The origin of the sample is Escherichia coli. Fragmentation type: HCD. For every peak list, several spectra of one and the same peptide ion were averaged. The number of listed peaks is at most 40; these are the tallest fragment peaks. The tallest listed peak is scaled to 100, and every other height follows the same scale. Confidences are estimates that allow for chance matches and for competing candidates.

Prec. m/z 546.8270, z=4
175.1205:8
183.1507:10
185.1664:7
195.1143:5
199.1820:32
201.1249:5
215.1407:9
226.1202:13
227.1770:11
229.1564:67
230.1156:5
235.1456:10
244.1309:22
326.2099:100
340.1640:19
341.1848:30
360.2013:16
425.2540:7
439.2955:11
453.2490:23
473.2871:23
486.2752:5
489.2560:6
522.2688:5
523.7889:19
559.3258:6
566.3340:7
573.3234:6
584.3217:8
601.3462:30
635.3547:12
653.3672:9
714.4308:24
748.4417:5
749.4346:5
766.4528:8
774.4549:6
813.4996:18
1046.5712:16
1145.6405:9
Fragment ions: {"y1 +R": 175.12, "y3 +AN": 360.20, "y4 +L": 473.29, "y5 +Q": 601.35, "y6 +I": 714.43, "y7 +V": 813.50, "y14(2+)": 749.43, "b2 +LL": 227.18, "y5-17": 584.32, "a2": 199.18}
Top hit: LLPLIHALESQGVVIQLANR (0.90)
Modified residues: none | Share of listed intensity explained: 28% | Cleavages seen: 8 of 19 | Source protein: 23S rRNA (guanosine-2'-O-)-methyltransferase RlmB (rlmB, P63177) | Order taken from the database: P3-H6, A7-V13, A18-N19